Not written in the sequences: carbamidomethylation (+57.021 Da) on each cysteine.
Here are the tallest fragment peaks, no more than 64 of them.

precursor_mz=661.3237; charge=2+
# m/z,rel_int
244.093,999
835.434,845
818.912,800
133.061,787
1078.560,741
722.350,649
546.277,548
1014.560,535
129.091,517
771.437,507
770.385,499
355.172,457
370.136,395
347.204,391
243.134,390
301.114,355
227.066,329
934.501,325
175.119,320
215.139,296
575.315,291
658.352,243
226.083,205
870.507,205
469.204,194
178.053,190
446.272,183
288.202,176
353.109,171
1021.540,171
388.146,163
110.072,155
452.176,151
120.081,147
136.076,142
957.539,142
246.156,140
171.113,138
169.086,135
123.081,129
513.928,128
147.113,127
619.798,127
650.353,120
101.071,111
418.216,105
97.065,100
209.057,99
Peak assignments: 175.119 y1 +R | 246.156 y2 +A | 347.204 y3 +T | 446.272 y4 +V | 575.315 y5 +E | 722.350 y6 +M[Oxidation] | 835.434 y7 +I | 418.216 y7²⁺ | 934.501 y8 +V | 1021.540 y9 +S | 1078.560 y10 +G | 244.093 b2 +DQ | 301.114 b3 +G | 388.146 b4 +S | 658.352 y6-CH4SO | 771.437 y7-CH4SO | 870.507 y8-CH4SO | 957.539 y9-CH4SO | 1014.560 y10-CH4SO | 226.083 b2-H2O | 227.066 b2-NH3 | 370.136 b4-H2O | 469.204 b5-H2O | 101.071 immonium Q
First choice: DQGSVIM[Oxidation]EVTAR
Confidence: confident, 99%
Modified residues: oxidation on M7
Formula: C53H92N16O21S
Error: -1.1 ppm
Explained intensity: 57%
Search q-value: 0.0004
Protein: Vitellogenin-A1 (LOC108714181, A0A1L8GLM1)
Residues: 228-239
Protein's organism: Xenopus laevis
Neutral mass: 1320.633 Da

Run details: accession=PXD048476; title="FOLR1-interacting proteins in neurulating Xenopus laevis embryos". The sample analysed here came from Xenopus laevis. Cleaved with trypsin. The mass spectrometer used for acquisition was Q Exactive.